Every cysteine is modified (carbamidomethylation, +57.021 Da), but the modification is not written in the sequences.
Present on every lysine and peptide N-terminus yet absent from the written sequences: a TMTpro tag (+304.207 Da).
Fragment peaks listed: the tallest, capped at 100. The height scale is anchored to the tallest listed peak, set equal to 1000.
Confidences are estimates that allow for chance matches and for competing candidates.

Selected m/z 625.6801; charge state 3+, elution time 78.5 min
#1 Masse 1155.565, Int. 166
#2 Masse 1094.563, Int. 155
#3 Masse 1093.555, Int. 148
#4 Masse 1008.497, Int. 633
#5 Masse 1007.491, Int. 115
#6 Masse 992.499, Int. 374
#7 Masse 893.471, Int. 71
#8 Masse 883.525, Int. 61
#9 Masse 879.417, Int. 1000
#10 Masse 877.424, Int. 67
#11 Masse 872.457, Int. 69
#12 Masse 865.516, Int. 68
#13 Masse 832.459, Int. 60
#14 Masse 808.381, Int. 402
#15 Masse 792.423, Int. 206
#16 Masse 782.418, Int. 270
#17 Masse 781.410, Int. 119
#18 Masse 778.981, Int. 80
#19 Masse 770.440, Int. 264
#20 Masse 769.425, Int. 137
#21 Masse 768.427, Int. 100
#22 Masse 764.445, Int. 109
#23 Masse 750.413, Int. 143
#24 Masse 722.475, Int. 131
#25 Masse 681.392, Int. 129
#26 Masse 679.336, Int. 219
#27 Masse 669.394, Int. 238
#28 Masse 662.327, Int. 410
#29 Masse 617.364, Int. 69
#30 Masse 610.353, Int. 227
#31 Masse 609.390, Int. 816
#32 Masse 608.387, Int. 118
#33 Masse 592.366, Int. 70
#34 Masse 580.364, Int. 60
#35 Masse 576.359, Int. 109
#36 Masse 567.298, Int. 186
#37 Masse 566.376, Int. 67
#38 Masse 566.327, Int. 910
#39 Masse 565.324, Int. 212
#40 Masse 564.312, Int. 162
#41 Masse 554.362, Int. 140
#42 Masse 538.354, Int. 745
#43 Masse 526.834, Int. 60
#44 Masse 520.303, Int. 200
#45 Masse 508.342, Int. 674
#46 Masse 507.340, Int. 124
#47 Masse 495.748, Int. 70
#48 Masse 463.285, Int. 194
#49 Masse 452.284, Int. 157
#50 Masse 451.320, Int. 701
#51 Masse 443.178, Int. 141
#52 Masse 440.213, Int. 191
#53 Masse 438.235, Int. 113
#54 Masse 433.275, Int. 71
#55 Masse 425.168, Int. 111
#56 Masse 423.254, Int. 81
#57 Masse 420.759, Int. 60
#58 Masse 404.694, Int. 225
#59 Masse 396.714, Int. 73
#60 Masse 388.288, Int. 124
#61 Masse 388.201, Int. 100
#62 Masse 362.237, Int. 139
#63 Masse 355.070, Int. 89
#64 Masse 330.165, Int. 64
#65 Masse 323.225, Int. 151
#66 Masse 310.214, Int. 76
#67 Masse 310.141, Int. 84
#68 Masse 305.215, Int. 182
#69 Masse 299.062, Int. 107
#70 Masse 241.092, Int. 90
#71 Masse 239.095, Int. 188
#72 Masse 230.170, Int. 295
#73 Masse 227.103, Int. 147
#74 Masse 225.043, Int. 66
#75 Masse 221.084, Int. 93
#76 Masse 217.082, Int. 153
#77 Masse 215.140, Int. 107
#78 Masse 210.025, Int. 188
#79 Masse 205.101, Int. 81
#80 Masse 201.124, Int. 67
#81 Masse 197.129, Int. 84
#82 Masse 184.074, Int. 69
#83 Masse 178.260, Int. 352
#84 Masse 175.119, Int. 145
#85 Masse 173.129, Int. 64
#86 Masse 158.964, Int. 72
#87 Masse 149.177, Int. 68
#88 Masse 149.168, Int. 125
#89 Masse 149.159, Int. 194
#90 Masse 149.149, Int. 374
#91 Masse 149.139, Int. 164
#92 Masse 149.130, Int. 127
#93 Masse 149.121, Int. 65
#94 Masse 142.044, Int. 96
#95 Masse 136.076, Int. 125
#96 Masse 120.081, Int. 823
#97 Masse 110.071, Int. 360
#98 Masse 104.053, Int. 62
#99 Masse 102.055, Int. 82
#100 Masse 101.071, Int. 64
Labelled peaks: y1 +K at 451.320, y2 +S at 538.354, y3 +M at 669.394, y4 +T at 770.440, y5 +L at 883.525, b1 +G at 362.237, b2 +W(ox) at 564.312, b3 +D at 679.336, b4 +E at 808.381, b5 +A at 879.417, b6 +L at 992.499, y5-H2O at 865.516, imm(E) at 102.055, imm(M) at 104.053, tag ion at 305.215
Candidates:
1. GW(ox)DEALLTMSK 0.90
Modified residues: oxidation on W2 | Calculated mass: 1874.0105 Da | Mass error: +4.3 ppm | Bonds covered: 10 of 10 | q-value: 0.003 | From protein: Peptidyl-prolyl cis-trans isomerase FKBP3 (Fkbp3, Q62446) | Location: 174-184 | Organism: Mus musculus | Precursor neutral mass: 1874.018 Da | Stretches of unproven order: none

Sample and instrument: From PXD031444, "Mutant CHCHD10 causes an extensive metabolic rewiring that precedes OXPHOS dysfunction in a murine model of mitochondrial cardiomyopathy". Sampled organism(s): Mus musculus. Experimental condition: material: heart. Enzyme: trypsin. Peptides were fragmented with HCD and the spectra were recorded on Orbitrap Fusion Lumos.